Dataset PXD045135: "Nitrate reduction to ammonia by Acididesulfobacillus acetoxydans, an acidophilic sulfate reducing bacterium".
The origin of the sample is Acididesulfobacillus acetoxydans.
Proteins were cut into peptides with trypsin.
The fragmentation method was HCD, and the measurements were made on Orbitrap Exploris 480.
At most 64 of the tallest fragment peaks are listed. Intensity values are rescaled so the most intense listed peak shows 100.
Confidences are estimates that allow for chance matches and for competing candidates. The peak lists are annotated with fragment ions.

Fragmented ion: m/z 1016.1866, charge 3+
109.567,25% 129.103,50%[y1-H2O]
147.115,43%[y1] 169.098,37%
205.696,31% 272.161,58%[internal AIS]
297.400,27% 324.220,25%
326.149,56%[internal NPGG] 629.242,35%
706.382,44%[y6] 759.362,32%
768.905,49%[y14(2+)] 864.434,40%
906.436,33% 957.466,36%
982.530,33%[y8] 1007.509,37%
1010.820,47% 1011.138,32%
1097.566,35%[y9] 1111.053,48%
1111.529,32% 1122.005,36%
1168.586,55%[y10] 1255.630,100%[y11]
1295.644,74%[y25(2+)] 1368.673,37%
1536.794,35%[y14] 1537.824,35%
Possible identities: {"GGKVDALTITDNPGGNPAISADYLGM(ox)EILK": "90%"}
Formula: C132H216N34O46S
Calculated monoisotopic mass: 3045.5329 Da
Error: +1.7 ppm
Intensity explained: 50%
Source protein: Methylenetetrahydrofolate reductase (DEACI_0514, A0A8S0X389)
Protein positions: 45-74
Residues whose order the peaks leave open: G1-D5, A6-N16, P17-I19, Y23-L24, G25-L29